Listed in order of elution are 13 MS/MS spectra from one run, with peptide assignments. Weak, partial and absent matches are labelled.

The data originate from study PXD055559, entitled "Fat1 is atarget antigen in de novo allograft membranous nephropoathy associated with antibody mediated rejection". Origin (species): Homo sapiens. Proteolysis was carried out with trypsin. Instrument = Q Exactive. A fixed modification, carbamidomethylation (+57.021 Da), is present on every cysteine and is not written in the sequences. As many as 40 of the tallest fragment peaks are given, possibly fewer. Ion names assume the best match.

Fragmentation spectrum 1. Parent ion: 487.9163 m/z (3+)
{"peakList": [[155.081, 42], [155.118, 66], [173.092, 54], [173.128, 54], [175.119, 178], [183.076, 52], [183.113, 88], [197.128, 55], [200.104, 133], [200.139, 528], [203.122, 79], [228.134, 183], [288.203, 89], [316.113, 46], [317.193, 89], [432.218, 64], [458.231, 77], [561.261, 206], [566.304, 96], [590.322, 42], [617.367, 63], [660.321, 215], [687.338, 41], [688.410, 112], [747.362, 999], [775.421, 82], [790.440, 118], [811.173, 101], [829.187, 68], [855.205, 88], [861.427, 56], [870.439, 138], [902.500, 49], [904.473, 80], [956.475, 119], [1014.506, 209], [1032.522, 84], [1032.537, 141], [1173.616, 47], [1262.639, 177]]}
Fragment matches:
  175.12 y1
  904.47 y7
  1032.54 y8
  566.30 y9^2+
  1262.64 y10
  200.10 b2
  687.34 y11-NH3^2+
  183.08 b2-NH3
Suggested sequence: AQMVQEDLEK[Methyl]TR
Probability correct: 60%
Other possibilities: AQMVQEDLE[Methyl]KTR (15%); AQMVQED[Methyl]LEKTR (10%)
Same sequence; the site is what is uncertain.

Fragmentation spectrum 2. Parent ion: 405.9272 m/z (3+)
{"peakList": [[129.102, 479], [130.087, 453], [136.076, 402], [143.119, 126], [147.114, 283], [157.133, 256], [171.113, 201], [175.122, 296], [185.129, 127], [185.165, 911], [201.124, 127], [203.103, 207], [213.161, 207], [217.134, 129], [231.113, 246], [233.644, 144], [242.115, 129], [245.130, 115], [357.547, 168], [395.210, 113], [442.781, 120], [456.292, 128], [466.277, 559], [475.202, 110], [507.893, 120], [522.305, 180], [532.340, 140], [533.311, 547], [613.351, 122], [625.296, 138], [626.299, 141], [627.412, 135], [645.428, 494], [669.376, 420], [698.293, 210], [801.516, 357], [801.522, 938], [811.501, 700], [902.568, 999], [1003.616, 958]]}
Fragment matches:
  147.11 y1
  532.34 y4
  645.43 y5
  801.52 y7
  902.57 y8
  1003.62 y9
  213.16 b2
  129.10 y1-H2O
  130.09 y1-NH3
  627.41 y5-H2O
  442.78 y8-H2O^2+
  185.17 a2
  201.12 int. VT
  203.10 int. TT
Suggested sequence: LVTTGVLK[Dimethyl]QTK
Probability correct: 85%
Other possibilities: none found
Precursor mass error: -0.0 ppm

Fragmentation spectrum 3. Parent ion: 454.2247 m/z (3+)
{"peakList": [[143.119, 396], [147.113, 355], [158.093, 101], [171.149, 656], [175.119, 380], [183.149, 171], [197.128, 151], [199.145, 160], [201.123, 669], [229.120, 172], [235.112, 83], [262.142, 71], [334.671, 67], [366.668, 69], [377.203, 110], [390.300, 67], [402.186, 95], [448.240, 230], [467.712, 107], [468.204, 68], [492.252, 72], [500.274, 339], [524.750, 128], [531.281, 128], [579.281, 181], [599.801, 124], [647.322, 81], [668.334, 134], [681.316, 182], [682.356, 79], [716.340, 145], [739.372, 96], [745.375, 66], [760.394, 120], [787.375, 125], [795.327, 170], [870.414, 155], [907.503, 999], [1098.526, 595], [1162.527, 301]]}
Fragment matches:
  377.20 y3
  448.24 y4
  579.28 y5
  716.34 y6
  787.38 y7
  467.71 y8^2+
  1162.53 y10
  199.15 b2
  870.41 y8-CH4SO
  1098.53 y10-CH4SO
  171.15 a2
Suggested sequence: VVDLM[Oxidation]AHMASK[Methyl]E
Probability correct: 70%
Other possibilities: VVDLM[Oxidation]AHMASKE[Methyl] (15%)
Same sequence; the site is what is uncertain.

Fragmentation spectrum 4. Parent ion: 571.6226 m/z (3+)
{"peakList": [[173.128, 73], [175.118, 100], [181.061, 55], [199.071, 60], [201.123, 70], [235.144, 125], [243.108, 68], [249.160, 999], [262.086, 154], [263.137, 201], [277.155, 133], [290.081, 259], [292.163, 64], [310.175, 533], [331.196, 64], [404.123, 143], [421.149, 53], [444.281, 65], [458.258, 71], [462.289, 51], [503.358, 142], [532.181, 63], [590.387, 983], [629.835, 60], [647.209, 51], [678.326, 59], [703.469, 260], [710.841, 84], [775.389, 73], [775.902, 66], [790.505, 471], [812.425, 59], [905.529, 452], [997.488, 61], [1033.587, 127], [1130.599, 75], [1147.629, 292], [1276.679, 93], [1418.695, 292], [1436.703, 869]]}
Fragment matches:
  503.36 y4
  590.39 y5
  703.47 y6
  790.51 y7
  905.53 y8
  1033.59 y9
  1147.63 y10
  1276.68 y11
  1436.70 y12
  775.39 y13^2+
  277.16 b2
  1130.60 y10-NH3
  629.84 y11-H2O^2+
  1418.70 y12-H2O
  249.16 a2
  173.13 int. SI-CO
  201.12 int. SI
  243.11 int. NQ
  262.09 int. CE-CO
  290.08 int. CE
  331.20 int. SSK[Dimethyl]
  404.12 int. CEN
  444.28 int. ISSK[Dimethyl]
  532.18 int. CENQ
Suggested sequence: YICENQDSISSK[Dimethyl]LK
Probability correct: 80%
Other possibilities: YICENQDSISSKLK[Dimethyl] (10%)
Same sequence; the site is what is uncertain.

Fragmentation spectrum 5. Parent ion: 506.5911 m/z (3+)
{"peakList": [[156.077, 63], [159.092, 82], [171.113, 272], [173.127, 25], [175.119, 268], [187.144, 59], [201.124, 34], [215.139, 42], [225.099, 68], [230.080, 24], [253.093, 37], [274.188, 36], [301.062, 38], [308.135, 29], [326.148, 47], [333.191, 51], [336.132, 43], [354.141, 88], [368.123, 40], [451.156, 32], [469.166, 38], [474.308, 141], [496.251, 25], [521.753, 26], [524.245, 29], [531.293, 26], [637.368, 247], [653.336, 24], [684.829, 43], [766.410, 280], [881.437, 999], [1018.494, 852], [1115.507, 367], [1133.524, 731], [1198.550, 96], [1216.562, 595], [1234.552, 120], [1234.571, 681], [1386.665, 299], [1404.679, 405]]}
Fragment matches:
  175.12 y1
  274.19 y2
  474.31 y4
  637.37 y5
  766.41 y6
  881.44 y7
  1018.49 y8
  1133.52 y9
  1234.57 y10
  1404.68 y12
  171.11 b2
  1115.51 y9-H2O
  1216.56 y10-H2O
  1386.67 y12-H2O
  173.13 int. SL-CO
  187.14 int. IT-CO
  201.12 int. SL
  215.14 int. IT
  225.10 int. N[Deamidated]H-CO
  253.09 int. N[Deamidated]H
  336.13 int. TN[Deamidated]H-H2O
  354.14 int. TN[Deamidated]H
  368.12 int. N[Deamidated]HD
  469.17 int. TN[Deamidated]HD
Suggested sequence: IGITN[Deamidated]HDEYSLVR
Probability correct: 98%
Other possibilities: none found
Precursor mass error: -0.5 ppm

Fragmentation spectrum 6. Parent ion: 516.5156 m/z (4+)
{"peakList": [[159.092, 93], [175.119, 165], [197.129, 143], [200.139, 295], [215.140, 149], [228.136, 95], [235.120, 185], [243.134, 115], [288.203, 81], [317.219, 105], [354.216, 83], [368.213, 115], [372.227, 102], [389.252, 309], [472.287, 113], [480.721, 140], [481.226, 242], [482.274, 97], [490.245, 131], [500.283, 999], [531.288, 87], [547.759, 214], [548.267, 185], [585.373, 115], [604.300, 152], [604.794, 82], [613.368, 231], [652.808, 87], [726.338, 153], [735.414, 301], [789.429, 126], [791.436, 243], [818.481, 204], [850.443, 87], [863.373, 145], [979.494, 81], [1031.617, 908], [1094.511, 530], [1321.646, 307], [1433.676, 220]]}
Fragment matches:
  317.22 y3
  735.41 y6
  368.21 y6^2+
  850.44 y7
  979.49 y8
  490.25 y8^2+
  1094.51 y9
  547.76 y9^2+
  604.30 y10^2+
  1321.65 y11
  372.23 b4
  500.28 b5
  613.37 b6
  652.81 y11-NH3^2+
  1433.68 y12-NH3
  197.13 b2-NH3
  354.22 b4-H2O
  482.27 b5-H2O
  472.29 a5
  585.37 a6
  200.14 int. NI-CO
  215.14 int. IE-CO
  228.14 int. NI
  243.13 int. IE
Suggested sequence: K[Methyl]AGTQIENIDEDFRDGLK
Probability correct: 80%
Other possibilities: none found

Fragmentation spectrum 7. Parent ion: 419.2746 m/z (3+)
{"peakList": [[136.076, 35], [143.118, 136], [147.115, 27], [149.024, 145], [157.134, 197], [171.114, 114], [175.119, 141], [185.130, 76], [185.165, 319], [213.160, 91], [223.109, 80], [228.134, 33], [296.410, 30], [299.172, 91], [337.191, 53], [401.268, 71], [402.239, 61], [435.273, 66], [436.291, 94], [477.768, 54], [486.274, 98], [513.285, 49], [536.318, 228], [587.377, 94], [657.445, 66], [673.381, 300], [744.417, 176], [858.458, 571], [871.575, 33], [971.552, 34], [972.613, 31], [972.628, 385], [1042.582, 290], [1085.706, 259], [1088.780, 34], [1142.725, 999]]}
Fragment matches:
  175.12 y1
  402.24 y3
  657.45 y5
  871.58 y7
  436.29 y7^2+
  972.61 y8
  1085.71 y9
  1142.73 y10
  171.11 b2
  143.12 a2
Suggested sequence: LGITTIK[Dimethyl]VNIR
Probability correct: 85%
Other possibilities: none found
Precursor mass error: -0.3 ppm

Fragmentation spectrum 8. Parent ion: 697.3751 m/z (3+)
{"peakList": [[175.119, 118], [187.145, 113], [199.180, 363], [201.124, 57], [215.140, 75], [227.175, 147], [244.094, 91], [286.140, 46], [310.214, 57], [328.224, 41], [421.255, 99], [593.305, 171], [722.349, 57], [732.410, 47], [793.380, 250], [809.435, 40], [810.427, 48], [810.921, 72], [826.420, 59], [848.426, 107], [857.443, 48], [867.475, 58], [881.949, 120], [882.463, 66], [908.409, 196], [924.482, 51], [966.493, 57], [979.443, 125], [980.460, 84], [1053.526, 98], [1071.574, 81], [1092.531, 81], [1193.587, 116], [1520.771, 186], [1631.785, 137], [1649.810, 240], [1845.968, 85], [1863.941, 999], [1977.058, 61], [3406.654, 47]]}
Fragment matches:
  175.12 y1
  421.26 y3
  593.31 y5
  722.35 y6
  793.38 y7
  908.41 y8
  979.44 y9
  1092.53 y10
  1193.59 y11
  1520.77 y14
  1649.81 y15
  881.95 y16^2+
  1863.94 y17
  1977.06 y18
  227.18 b2
  328.22 b3
  1631.79 y15-H2O
  310.21 b3-H2O
  826.42 b16-H2O^2+
  199.18 a2
  187.15 int. IT-CO
  215.14 int. IT
Suggested sequence: LITLEQGK[Methyl]TLADAEGDVFR
Probability correct: 85%
Other possibilities: none found
Precursor mass error: -1.0 ppm

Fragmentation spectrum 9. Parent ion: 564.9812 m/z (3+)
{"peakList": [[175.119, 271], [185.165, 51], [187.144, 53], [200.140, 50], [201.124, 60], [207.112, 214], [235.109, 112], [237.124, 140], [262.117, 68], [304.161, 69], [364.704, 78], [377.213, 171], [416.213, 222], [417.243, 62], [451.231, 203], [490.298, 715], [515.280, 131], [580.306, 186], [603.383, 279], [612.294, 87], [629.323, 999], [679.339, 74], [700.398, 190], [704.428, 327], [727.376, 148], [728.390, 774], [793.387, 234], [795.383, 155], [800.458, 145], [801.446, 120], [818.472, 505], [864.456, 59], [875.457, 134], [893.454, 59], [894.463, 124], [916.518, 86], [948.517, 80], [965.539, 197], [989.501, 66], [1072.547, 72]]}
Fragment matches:
  175.12 y1
  377.21 y3
  490.30 y4
  603.38 y5
  704.43 y6
  818.47 y7
  965.54 y8
  200.14 b2
  416.21 b4
  515.28 b5
  629.32 b6
  728.39 b7
  364.70 b7^2+
  875.46 b8
  989.50 b9
  800.46 y7-H2O
  801.45 y7-NH3
  948.52 y8-NH3
  612.29 b6-NH3
  1072.55 b10-H2O
  700.40 a7
  262.12 int. FN
Suggested sequence: K[Methyl]GTDVNVFNTILTTR
Probability correct: 80%
Other possibilities: KGTD[Methyl]VNVFNTILTTR (5%)
Same sequence; the site is what is uncertain.

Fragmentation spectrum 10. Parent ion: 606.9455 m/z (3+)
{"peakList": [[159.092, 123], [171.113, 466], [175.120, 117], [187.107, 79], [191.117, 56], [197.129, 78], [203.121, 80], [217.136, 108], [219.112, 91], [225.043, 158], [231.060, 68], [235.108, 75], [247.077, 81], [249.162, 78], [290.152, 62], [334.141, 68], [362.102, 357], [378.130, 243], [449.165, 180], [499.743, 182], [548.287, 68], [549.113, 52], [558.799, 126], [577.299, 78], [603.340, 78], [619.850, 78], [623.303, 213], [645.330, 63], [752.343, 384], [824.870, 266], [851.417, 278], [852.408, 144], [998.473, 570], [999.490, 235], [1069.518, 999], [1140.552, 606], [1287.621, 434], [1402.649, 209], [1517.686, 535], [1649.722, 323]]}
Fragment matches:
  623.30 y4
  752.34 y5
  851.42 y6
  998.47 y7
  499.74 y7^2+
  1069.52 y8
  1140.55 y9
  1287.62 y10
  1402.65 y11
  1517.69 y12
  824.87 y13^2+
  171.11 b2
  449.17 y3-H2O
  191.12 int. FA-CO
  219.11 int. FA
  231.06 int. DD
  247.08 int. MD
  290.15 int. FAA
  334.14 int. DFA
  362.10 int. MDD
  378.13 int. DDF
Suggested sequence: AVMDDFAAFVEK[Dimethyl]CCK
Probability correct: 85%
Other possibilities: AVMDDFAAFVEKCCK[Dimethyl] (5%)
Same sequence; the site is what is uncertain.
Precursor mass error: -0.2 ppm

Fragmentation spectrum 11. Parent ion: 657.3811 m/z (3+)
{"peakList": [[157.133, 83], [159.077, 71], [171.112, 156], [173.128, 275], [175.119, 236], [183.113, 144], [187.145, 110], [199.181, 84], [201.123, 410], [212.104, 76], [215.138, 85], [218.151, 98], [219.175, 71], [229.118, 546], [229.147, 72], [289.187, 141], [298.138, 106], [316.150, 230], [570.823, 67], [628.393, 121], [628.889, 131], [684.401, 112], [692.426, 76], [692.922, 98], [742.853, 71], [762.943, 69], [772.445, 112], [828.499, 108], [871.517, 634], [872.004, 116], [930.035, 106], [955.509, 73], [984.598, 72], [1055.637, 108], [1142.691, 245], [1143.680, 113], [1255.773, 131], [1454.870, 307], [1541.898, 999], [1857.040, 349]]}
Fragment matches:
  218.15 y2
  289.19 y3
  1142.69 y10
  1255.77 y11
  628.39 y11^2+
  692.43 y12^2+
  1454.87 y13
  1541.90 y14
  871.52 y16^2+
  1857.04 y17
  229.12 b2
  316.15 b3
  762.94 y14-NH3^2+
  298.14 b3-H2O
  201.12 a2
  159.08 int. SA
  692.92 y12^2+ M+1
Suggested sequence: IDSLSAQLSQLQK[Dimethyl]QLAAK
Probability correct: 80%
Other possibilities: none found

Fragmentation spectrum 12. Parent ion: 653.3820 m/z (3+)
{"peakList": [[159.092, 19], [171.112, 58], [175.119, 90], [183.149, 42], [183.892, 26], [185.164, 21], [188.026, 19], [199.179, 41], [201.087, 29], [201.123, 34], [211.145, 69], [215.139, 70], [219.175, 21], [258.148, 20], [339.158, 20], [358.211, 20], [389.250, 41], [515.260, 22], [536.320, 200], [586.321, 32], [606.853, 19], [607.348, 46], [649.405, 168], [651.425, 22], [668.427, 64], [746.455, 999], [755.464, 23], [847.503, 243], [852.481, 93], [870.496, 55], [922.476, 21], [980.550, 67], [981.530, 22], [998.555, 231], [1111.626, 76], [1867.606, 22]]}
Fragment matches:
  175.12 y1
  389.25 y3
  536.32 y4
  649.41 y5
  746.46 y6
  847.50 y7
  201.09 b2
  668.43 b6
  755.46 b7
  870.50 b8
  998.56 b10
  1111.63 b11
  606.85 b12^2+
  852.48 b8-H2O
  980.55 b10-H2O
  981.53 b10-NH3
  171.11 int. AV
  183.15 int. PL-CO
  201.12 int. LS
  211.15 int. PL
  215.14 int. IT
  358.21 int. PLF
Suggested sequence: EAVLK[Methyl]LSDAGITPLFLTR
Probability correct: 85%
Other possibilities: none found
Precursor mass error: -0.3 ppm

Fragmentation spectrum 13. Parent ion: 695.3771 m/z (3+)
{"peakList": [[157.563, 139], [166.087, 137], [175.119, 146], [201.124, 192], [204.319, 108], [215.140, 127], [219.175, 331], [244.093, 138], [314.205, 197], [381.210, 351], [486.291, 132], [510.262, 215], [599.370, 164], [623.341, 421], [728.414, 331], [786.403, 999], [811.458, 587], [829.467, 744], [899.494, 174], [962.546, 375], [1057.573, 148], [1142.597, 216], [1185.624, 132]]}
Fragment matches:
  381.21 y3
  510.26 y4
  623.34 y5
  786.40 y6
  899.49 y7
  486.29 b4
  599.37 b5
  728.41 b6
  829.47 b7
  1057.57 b9
  1185.62 b10
  201.12 y2-NH3
  811.46 b7-H2O
  215.14 int. TI
  244.09 int. DQ
Suggested sequence: TEK[Methyl]LLETIDQLYLEYAK
Probability correct: 70%
Other possibilities: TE[Methyl]KLLETIDQLYLEYAK (15%)
Same sequence; the site is what is uncertain.